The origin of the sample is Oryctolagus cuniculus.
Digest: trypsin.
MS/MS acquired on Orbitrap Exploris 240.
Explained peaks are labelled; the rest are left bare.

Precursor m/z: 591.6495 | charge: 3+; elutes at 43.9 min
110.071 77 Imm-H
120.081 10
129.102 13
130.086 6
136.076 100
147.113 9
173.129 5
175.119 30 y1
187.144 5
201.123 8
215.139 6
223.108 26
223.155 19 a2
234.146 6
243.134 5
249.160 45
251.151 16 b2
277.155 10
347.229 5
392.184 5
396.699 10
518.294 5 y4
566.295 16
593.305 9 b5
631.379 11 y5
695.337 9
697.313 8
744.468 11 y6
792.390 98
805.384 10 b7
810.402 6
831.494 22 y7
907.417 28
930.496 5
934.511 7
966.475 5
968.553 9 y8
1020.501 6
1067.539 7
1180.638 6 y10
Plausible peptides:
* HLEVNPDHSIIETLR (99%)
Mods: none | Chemical formula: C77H125N23O25 | Theoretical neutral mass: 1771.9217 Da | Precursor mass error: +2.8 ppm | Intensity explained: 32% | Residues whose order the peaks leave open: H1-L2, E3-N5, P6-D7, E12-L14
Probably mixed in: YLDPEYIDR, charge 2, m/z 592.28; its peaks: b2 = 277.155 | b3 = 392.184 | y4 = 566.295 | y5 = 695.337 | y6 = 792.390 | y7 = 907.417 | y8 = 1020.501